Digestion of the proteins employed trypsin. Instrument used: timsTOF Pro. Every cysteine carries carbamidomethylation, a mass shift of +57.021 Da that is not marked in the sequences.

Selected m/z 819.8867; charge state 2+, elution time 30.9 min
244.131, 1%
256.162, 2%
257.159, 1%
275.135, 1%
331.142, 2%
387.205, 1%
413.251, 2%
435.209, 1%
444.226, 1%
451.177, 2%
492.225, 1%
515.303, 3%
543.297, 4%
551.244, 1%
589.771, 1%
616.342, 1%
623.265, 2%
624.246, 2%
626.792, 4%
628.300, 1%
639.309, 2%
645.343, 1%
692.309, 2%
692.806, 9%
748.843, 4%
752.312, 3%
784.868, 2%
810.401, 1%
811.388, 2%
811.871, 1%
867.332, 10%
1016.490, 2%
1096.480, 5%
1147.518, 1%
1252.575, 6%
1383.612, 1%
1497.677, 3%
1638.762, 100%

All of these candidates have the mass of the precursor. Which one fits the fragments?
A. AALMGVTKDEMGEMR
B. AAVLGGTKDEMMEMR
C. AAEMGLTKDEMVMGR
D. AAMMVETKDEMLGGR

The answer is A.

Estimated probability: 99%
Fragment matches:
precursor	1638.762
y7	867.332
y11	1252.575
y9	1096.480
b6	543.297
y11^2+	626.792
y13^2+	748.843
a6	515.303
y6	752.312
y5	623.265
y12^2+	692.309
precursor-NH3^2+	811.388
b10	1016.490
b3	256.162
b4	387.205
y3	435.209
b5	444.226
y4	492.225
y12	1383.612
y10-NH3^2+	589.771